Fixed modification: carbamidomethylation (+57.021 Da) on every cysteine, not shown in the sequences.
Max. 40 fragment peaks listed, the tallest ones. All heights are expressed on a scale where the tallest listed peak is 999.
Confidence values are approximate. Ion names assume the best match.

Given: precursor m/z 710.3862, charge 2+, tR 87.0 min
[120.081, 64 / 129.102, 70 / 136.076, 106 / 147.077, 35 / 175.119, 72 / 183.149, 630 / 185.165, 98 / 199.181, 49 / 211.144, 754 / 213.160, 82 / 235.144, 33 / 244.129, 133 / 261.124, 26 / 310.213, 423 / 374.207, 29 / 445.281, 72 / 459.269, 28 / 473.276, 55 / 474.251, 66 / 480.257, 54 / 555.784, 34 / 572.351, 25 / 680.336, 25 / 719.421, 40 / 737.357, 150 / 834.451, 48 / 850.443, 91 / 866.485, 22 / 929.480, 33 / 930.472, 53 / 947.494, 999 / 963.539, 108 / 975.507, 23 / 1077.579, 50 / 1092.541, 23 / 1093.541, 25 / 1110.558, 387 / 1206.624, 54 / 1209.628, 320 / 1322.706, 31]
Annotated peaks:
m/z 175.119: y1+
m/z 480.257: y4+
m/z 680.336: y6+
m/z 737.357: y7+
m/z 850.443: y8+
m/z 947.494: y9+
m/z 474.251: y9++
m/z 1110.558: y10+
m/z 555.784: y10++
m/z 1209.628: y11+
m/z 1322.706: y12+
m/z 211.144: b2+
m/z 310.213: b3+
m/z 473.276: b4+
m/z 929.480: y9-H2O+
m/z 930.472: y9-NH3+
m/z 1092.541: y10-H2O+
m/z 1093.541: y10-NH3+
m/z 183.149: a2+
m/z 445.281: a4+
m/z 185.165: IV-CO internal
m/z 213.160: IV internal
m/z 261.124: YP internal
m/z 374.207: YPI internal
m/z 120.081: immonium F
m/z 136.076: immonium Y
Potential peptides:
1. PIVYPIGAEASFR: 0.99
Mods: none; Elemental formula: C67H102N16O18; Monoisotopic mass: 1418.7558 Da; Intensity explained: 87%; Cleavages seen: 9 of 12; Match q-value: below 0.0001; From protein: Elongation factor G (Ferpe_0029, H9U9J8); Organism: Fervidobacterium pennivorans; Precursor neutral mass: 1418.758 Da; Specificity: one end was not made by the enzyme

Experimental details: Sample source (organism): Fervidobacterium pennivorans DSM 9078. Experimental condition: strain: DSM 9078; genome: CP003260. The proteins were cleaved with trypsin. Instrument | Orbitrap Exploris 480.